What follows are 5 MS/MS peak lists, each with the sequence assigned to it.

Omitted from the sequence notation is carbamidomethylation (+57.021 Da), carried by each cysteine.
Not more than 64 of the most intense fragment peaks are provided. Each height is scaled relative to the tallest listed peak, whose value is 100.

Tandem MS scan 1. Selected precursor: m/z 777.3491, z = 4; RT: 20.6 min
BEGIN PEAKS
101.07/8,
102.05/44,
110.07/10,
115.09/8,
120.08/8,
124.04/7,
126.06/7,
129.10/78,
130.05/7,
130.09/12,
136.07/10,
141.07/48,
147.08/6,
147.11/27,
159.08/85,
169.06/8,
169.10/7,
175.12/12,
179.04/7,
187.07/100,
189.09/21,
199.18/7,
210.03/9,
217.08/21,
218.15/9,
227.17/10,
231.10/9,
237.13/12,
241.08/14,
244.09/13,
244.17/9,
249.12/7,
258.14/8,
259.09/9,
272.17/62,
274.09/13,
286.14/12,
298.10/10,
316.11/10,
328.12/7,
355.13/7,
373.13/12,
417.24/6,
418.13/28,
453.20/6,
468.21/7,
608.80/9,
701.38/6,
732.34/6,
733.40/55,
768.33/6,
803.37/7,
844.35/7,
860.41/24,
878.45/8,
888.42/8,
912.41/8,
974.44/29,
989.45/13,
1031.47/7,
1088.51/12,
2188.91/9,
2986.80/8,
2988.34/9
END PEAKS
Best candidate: GEGEEGEETKEAEEEEKKVEGAGEEQAAK (90%)
Calculated mass: 3105.3746 Da
Ion assignments: 101.07 [immonium Q], 102.05 [immonium E], 129.10 [y1-H2O], 130.09 [y1-NH3], 147.11 [y1], 159.08 [a2], 169.06 [b2-H2O], 187.07 [b2], 218.15 [y2], 244.09 [b3], 286.14 [internal VEG], 298.10 [internal EGE-H2O], 316.11 [internal EGE], 355.13 [b4-H2O], 373.13 [b4], 417.24 [y4], 608.80 [y12++], 860.41 [y9], 989.45 [y10], 1088.51 [y11]

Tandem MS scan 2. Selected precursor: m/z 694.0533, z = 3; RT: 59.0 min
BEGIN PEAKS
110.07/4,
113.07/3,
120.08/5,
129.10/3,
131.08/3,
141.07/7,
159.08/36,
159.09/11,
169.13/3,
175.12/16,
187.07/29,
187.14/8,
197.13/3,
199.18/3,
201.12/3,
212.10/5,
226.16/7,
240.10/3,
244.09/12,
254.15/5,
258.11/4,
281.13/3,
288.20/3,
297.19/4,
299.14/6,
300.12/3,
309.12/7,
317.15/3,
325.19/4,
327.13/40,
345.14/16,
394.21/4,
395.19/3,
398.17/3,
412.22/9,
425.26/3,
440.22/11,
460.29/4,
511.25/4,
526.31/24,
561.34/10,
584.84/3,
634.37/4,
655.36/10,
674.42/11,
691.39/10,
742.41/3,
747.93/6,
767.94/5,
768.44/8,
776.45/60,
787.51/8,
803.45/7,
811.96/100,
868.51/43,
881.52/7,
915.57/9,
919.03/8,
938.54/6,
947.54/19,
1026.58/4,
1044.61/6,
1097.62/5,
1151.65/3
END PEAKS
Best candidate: DAGTIAGLNVLRIINEPTAAA (90%)
Calculated mass: 2079.1324 Da
Ion assignments: 159.08 [a2], 187.07 [b2], 244.09 [b3], 317.15 [a4], 327.13 [b4-H2O], 345.14 [b4], 412.22 [y5-H2O], 440.22 [b5-H2O], 511.25 [b6-H2O], 584.84 [y11++], 634.37 [y12++], 691.39 [y13++], 747.93 [y14++], 767.94 [y15-NH3++], 768.44 [y15-NH3++ iso1], 776.45 [y15++], 803.45 [y16-NH3++], 811.96 [y16++], 868.51 [y17++], 919.03 [y18++], 938.54 [y19-H2O++], 947.54 [y19++], 1151.65 [y11-NH3]

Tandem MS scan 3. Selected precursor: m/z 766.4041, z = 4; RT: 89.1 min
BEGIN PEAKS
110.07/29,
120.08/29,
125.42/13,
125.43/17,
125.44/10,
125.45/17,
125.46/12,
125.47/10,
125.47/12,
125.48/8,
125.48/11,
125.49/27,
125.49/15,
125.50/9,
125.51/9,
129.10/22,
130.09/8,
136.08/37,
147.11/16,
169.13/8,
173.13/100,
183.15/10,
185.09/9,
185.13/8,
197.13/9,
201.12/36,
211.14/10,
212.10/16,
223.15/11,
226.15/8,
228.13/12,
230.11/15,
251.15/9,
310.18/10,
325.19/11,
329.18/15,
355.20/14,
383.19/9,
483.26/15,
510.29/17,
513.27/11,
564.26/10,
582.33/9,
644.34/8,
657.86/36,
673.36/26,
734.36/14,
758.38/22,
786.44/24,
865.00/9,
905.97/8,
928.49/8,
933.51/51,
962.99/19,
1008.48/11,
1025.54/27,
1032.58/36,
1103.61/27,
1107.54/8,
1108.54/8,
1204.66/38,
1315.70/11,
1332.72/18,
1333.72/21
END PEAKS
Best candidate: QGTDTILADEMGLGKTVQTAVFLYSLYK (90%)
Calculated mass: 3061.5682 Da
Ion assignments: 120.08 [immonium F], 129.10 [y1-H2O], 130.09 [y1-NH3], 136.08 [immonium Y], 147.11 [y1], 228.13 [internal GLG], 310.18 [y2], 329.18 [internal TVQ], 510.29 [y4], 657.86 [y11-H2O++], 673.36 [y5], 786.44 [y6], 933.51 [y7], 1032.58 [y8], 1103.61 [y9], 1204.66 [y10], 1315.70 [y11-NH3], 1332.72 [y11], 1333.72 [y11 iso1]

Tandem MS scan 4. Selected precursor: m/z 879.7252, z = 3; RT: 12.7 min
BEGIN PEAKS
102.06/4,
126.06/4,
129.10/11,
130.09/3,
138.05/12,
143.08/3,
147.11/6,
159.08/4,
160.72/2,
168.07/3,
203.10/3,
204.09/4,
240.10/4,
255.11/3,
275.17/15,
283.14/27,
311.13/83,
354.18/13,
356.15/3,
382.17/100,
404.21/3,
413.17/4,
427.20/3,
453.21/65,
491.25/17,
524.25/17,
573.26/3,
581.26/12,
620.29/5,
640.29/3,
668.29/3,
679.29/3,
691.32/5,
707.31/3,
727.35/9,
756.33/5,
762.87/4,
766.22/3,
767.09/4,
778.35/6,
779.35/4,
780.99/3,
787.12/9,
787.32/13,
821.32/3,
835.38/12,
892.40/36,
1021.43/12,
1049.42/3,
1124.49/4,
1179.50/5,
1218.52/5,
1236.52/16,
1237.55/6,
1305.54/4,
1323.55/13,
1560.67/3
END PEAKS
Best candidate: QGAAAAAGSGAGTGGGTASGGTEGGSAESEGAK (90%)
Calculated mass: 2636.1546 Da
Ion assignments: 102.06 [immonium E], 129.10 [y1-H2O], 130.09 [y1-NH3], 143.08 [internal AA], 147.11 [y1], 159.08 [internal GT], 240.10 [b3-NH3], 275.17 [y3], 311.13 [b4-NH3], 382.17 [b5-NH3], 404.21 [y4], 453.21 [b6-NH3], 491.25 [y5], 524.25 [b7-NH3], 581.26 [b8-NH3], 620.29 [y6], 691.32 [y7], 778.35 [y8], 835.38 [y9], 892.40 [y10], 1021.43 [y11], 1124.49 [b16-H2O], 1179.50 [y13], 1218.52 [y14-H2O], 1236.52 [y14], 1305.54 [y15-H2O], 1323.55 [y15]

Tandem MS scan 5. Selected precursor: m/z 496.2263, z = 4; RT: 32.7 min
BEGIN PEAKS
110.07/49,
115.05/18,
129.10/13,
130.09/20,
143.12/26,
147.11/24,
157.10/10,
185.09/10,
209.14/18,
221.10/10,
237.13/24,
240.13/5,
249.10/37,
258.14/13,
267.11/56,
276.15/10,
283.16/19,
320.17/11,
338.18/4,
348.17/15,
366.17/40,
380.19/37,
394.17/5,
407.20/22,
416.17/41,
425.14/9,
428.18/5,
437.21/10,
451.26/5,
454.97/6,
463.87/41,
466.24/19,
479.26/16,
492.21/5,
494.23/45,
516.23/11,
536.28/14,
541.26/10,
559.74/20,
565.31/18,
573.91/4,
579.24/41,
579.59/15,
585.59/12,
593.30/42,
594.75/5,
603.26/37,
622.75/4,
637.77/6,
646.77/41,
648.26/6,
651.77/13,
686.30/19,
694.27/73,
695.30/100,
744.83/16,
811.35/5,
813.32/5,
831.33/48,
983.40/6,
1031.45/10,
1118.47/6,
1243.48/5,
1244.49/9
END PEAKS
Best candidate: GGLEHVPSSSSIHN(deam)GDMEK (99%)
Calculated mass: 1980.8847 Da
Ion assignments: 110.07 [immonium H], 115.05 [b2], 129.10 [y1-H2O], 130.09 [y1-NH3], 147.11 [y1], 157.10 [internal PS-CO], 185.09 [internal PS], 209.14 [internal HV-CO], 237.13 [internal HV], 249.10 [internal EH-H2O], 258.14 [y2-H2O], 267.11 [internal EH], 276.15 [y2], 320.17 [internal SIH-H2O], 338.18 [internal SIH], 348.17 [internal EHV-H2O], 366.17 [internal EHV], 380.19 [b8-H2O++], 407.20 [y3], 416.17 [y7++], 425.14 [internal HN(deam)GD], 437.21 [internal GLEH], 463.87 [y13+++], 466.24 [a5], 479.26 [internal LEHV], 494.23 [b5], 516.23 [y9++], 559.74 [y10++], 565.31 [a6], 579.24 [y5], 585.59 [y16+++], 593.30 [b6], 594.75 [y11-NH3++], 603.26 [y11++], 637.77 [y12-H2O++], 646.77 [y12++], 686.30 [y13-H2O++], 694.27 [y6], 695.30 [y13++], 744.83 [y14++], 813.32 [y7-H2O], 831.33 [y7], 1031.45 [y9], 1118.47 [y10]

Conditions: This sample is of Homo sapiens origin. Ions fragmented via HCD.